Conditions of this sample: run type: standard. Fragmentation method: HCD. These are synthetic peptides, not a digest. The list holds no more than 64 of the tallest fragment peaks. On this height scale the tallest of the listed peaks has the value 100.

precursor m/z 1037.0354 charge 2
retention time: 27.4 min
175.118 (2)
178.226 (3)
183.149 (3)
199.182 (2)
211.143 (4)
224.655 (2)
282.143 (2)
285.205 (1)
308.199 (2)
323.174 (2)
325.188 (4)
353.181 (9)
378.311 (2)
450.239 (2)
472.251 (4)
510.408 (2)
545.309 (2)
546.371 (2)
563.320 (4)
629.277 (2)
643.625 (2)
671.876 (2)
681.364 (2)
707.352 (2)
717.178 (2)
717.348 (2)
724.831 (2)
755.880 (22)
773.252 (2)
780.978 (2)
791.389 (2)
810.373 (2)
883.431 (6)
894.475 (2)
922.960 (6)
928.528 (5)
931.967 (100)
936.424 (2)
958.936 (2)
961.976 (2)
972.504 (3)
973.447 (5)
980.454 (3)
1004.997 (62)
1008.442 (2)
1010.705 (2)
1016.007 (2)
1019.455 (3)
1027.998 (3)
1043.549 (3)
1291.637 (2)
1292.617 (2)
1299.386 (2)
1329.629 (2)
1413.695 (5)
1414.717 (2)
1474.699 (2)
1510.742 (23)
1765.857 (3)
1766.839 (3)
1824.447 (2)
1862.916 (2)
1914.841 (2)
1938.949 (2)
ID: PLPPSAPPSADDNIKTPAER
Match confidence: fairly confident, 90%
Lower-ranked matches: -
Modifications: none | Molecular formula: C90H145N25O31 | Precursor mass error: +1.2 ppm | Matched intensity: 58% | Bond coverage: 9 of 19 | Measured neutral mass: 2072.056 Da | Order taken from the database: P1-L2, P4-S5, P8-D11, N13-T16, P17-E19
Explained peaks:
175.118 (2) "y1"
178.226 (3) "?"
183.149 (3) "a2"
199.182 (2) "?"
211.143 (4) "b2"
224.655 (2) "?"
282.143 (2) "internal PPS"
285.205 (1) "?"
308.199 (2) "b3"
323.174 (2) "?"
325.188 (4) "?"
353.181 (9) "internal PPSA"
378.311 (2) "?"
450.239 (2) "?"
472.251 (4) "y4"
510.408 (2) "?"
545.309 (2) "b6-H2O"
546.371 (2) "?"
563.320 (4) "b6"
629.277 (2) "?"
643.625 (2) "?"
671.876 (2) "?"
681.364 (2) "?"
707.352 (2) "y13²⁺"
717.178 (2) "?"
717.348 (2) "?"
724.831 (2) "?"
755.880 (22) "y14²⁺"
773.252 (2) "?"
780.978 (2) "?"
791.389 (2) "y15²⁺"
810.373 (2) "?"
883.431 (6) "y17²⁺"
894.475 (2) "?"
922.960 (6) "y18-H2O²⁺"
928.528 (5) "y8"
931.967 (100) "y18²⁺"
936.424 (2) "?"
958.936 (2) "?"
961.976 (2) "?"
972.504 (3) "?"
973.447 (5) "?"
980.454 (3) "?"
1004.997 (62) "?"
1008.442 (2) "?"
1010.705 (2) "?"
1016.007 (2) "?"
1019.455 (3) "?"
1027.998 (3) "?"
1043.549 (3) "y9"
1291.637 (2) "?"
1292.617 (2) "?"
1299.386 (2) "?"
1329.629 (2) "?"
1413.695 (5) "y13"
1414.717 (2) "?"
1474.699 (2) "?"
1510.742 (23) "y14"
1765.857 (3) "y17"
1766.839 (3) "?"
1824.447 (2) "?"
1862.916 (2) "y18"
1914.841 (2) "?"
1938.949 (2) "?"